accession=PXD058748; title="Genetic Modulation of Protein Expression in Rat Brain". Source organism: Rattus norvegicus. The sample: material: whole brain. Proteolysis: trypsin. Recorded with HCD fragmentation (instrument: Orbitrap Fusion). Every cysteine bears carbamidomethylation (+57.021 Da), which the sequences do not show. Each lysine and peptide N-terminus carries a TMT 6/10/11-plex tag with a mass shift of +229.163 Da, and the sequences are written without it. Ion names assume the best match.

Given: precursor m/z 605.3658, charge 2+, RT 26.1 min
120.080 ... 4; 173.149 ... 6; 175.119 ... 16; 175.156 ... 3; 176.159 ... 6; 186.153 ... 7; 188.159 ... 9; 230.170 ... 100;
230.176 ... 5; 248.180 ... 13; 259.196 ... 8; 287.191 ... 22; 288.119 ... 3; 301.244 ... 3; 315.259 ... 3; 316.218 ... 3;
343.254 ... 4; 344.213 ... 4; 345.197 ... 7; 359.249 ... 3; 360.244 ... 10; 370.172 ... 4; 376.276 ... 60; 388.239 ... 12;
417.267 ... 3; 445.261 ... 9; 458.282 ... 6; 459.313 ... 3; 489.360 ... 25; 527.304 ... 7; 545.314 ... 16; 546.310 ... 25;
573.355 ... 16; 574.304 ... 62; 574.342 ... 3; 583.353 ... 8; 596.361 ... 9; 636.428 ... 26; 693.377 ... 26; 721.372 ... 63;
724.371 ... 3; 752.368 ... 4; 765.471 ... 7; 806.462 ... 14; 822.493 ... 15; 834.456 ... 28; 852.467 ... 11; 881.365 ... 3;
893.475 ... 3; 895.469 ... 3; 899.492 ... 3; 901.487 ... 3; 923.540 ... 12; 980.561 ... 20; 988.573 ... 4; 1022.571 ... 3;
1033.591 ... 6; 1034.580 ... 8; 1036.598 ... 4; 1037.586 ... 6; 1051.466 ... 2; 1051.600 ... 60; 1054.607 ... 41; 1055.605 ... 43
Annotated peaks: 230.17 [intact tag] | 721.37 [b(5)] | 574.30 [b(4)] | 376.28 [y(1)] | 834.46 [b(6)] | 636.43 [y(3)] | 693.38 [a(5)] | 489.36 [y(2)] | 546.31 [a(4)] | 287.19 [b(1)] | 822.49 [y(5)] | 806.46 [a(6)] | 388.24 [b(2)] | 923.54 [y(6)] | 360.24 [a(2)] | 596.36 [precursor-H2O++] | 445.26 [b(3)] | 259.20 [a(1)] | 765.47 [y(4)] | 120.08 [imm(F)] | 288.12 [internal TGE] | 359.25 [y(1)-NH3] | 417.27 [a(3)]
Sequence: GTGEFIK
Chance of being right: 0.99
PTMs: only the fixed ones
Chemical formula: C50[13C]8H94N10[15N]2O15
Error: -0.0 ppm
Share of listed intensity explained: 59%
Bonds covered: 6 of 6
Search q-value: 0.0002
From protein: Chloride channel CLIC-like protein 1 (Clcc1, Q9WU61)
Neutral mass: 1208.717 Da